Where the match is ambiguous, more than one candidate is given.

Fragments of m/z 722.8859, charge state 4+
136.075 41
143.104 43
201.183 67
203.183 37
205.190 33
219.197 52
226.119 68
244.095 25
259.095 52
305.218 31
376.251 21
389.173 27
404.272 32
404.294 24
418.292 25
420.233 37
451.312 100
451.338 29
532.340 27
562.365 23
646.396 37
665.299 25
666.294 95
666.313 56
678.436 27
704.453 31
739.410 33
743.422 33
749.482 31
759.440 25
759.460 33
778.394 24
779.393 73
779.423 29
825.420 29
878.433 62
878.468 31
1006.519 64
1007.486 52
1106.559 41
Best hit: (+304.21)-DMDLVEVNEAFAPQYLAVQK(+304.21) (very likely)
Molecular formula: C116[13C]14H206N30[15N]2O39S | Calculated monoisotopic mass: 2887.5251 Da | Intensity explained: 30% | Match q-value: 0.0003 | Protein: Acetyl-CoA acyltransferase 2 (ACAA2, A0ABI7Y556) | Taxon: Felis catus | Measured neutral mass: 2887.514 Da | Order not fixed by the main ion series: M2-D3, N8-L16, V18-Q19
What each peak is: 136.075 = imm. Y, 420.233 = b1, 451.312 = y1, 666.313 = b3, 678.436 = y3, 749.482 = y4, 779.393 = b4, 878.468 = b5, 1007.486 = b6, 1106.559 = b7

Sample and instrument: The sample was prepared from Felis catus. Recorded for this sample: time: 7 days post-infection. The enzyme used for digestion was trypsin. Acquired on TripleTOF 5600.